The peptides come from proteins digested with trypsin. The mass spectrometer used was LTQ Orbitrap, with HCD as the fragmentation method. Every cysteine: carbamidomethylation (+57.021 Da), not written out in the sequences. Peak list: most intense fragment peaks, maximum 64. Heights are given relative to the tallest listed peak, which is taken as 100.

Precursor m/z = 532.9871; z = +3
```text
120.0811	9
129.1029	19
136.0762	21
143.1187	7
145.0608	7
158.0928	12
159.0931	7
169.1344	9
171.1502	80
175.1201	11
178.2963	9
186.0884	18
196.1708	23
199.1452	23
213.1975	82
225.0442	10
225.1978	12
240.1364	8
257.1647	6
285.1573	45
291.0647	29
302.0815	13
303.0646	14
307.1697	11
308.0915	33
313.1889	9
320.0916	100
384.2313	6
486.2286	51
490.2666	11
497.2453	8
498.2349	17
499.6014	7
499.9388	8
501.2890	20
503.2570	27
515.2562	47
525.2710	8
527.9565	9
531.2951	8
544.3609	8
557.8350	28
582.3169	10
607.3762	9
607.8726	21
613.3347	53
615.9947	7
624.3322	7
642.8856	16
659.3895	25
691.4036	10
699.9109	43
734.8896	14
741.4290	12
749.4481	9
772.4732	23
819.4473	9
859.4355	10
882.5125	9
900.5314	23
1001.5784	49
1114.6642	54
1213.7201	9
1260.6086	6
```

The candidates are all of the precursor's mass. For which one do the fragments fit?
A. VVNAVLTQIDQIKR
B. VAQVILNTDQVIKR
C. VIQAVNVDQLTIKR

VVNAVLTQIDQIKR (A).

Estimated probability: 99%
Peak labels: 158.0928 y1-NH3 | 171.1502 a2 | 175.1201 y1 | 199.1452 b2 | 285.1573 int. VNA | 313.1889 b3 | 384.2313 b4 | 501.2890 y8^2 | 544.3609 y4 | 557.8350 y9^2 | 607.3762 y10^2 | 642.8856 y11^2 | 659.3895 y5 | 691.4036 y12-NH3^2 | 699.9109 y12^2 | 749.4481 y13^2 | 772.4732 y6 | 882.5125 y7-H2O | 900.5314 y7 | 1001.5784 y8 | 1114.6642 y9